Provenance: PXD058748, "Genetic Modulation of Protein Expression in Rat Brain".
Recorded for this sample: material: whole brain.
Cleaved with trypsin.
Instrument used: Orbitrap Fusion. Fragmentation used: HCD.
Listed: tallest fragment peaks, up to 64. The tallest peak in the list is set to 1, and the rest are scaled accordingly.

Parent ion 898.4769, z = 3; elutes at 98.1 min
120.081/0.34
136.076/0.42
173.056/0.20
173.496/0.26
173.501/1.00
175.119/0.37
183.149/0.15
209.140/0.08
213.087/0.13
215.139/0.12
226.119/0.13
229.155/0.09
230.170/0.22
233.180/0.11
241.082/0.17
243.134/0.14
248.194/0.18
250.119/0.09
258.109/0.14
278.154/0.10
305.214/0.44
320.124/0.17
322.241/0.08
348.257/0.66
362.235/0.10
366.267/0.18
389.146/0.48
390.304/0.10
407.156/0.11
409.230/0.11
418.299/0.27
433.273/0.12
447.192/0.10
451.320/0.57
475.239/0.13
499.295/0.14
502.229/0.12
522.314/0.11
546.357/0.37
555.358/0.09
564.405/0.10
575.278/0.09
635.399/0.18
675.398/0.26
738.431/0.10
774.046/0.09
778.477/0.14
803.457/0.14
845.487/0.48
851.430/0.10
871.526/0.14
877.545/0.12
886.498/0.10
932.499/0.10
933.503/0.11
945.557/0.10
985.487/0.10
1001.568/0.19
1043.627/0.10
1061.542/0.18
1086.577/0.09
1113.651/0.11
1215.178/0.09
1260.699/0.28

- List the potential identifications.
  #1 (tmtpro)-LQEQEELENYIEHVLLHRP (confidence 0.99)

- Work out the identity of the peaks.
  imm Y (136.076); cleaved tag (305.214); internal-ENY-H2O (389.146); a1 (390.304); internal-ENY (407.156); y3 (409.230); b1 (418.299); y4 (522.314); b2 (546.357); y5 (635.399); b3 (675.398); b4 (803.457); y7 (871.526); b5 (932.499); b5 iso1 (933.503); b6 (1061.542); y9 (1113.651)

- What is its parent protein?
  Neurosecretory protein VGF (Vgf, P20156), residues 599 to 617.